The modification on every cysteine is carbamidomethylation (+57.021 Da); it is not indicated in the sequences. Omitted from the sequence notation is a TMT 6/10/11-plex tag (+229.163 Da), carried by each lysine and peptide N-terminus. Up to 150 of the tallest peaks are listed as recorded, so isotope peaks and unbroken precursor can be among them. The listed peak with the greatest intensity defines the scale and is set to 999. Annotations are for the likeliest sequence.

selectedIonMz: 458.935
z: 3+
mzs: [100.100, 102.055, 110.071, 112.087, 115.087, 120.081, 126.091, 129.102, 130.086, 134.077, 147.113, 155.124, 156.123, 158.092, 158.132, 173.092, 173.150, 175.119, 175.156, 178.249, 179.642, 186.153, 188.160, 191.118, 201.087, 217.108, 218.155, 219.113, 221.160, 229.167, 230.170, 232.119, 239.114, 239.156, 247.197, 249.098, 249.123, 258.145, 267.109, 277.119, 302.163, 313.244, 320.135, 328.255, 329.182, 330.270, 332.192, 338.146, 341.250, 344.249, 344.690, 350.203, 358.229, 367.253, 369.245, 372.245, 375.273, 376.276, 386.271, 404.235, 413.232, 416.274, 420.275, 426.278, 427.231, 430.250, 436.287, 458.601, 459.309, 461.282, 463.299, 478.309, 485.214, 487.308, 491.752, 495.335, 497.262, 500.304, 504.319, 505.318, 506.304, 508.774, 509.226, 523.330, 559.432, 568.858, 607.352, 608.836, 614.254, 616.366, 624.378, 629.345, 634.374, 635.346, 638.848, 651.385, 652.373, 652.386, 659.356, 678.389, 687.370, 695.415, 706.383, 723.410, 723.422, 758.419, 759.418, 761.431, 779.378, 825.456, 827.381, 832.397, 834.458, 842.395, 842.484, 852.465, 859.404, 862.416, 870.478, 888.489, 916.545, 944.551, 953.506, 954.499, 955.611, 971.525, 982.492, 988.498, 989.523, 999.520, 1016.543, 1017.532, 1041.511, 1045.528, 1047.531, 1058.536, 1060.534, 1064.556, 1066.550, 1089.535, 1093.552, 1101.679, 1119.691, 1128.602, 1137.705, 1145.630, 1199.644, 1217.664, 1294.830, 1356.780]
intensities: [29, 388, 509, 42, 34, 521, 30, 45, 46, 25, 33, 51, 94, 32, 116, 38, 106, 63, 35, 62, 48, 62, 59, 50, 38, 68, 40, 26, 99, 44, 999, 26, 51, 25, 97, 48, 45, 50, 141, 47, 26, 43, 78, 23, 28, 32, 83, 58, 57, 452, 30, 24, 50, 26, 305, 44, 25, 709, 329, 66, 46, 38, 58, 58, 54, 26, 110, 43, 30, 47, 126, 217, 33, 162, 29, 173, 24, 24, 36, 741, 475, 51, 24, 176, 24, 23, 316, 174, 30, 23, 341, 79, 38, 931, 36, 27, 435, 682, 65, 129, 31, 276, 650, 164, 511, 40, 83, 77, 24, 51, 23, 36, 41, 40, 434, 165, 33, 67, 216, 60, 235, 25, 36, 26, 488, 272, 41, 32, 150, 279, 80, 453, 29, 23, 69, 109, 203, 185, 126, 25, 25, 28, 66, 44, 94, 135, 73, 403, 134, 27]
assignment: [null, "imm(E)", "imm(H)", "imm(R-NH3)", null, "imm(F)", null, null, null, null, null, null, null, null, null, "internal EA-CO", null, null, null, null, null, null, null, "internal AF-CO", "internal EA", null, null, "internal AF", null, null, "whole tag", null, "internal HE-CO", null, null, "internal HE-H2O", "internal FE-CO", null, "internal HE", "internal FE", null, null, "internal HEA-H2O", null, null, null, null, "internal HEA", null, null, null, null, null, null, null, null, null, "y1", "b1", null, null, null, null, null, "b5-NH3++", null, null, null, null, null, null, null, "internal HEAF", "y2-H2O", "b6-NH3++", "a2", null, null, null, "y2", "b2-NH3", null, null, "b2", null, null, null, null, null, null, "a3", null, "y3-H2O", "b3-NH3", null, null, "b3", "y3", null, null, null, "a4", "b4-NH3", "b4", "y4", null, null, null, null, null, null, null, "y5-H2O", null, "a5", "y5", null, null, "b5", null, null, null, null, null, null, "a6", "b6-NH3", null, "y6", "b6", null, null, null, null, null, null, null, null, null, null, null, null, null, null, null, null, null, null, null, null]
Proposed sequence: RHEAFEK (0.99)
Cleavages seen: 6 of 6

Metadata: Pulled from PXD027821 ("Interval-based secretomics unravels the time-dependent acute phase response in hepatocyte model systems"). The sample was prepared from Homo sapiens. Sample details: material: secretome (cell culture supernatant). Digestion: trypsin. Instrument: Q Exactive.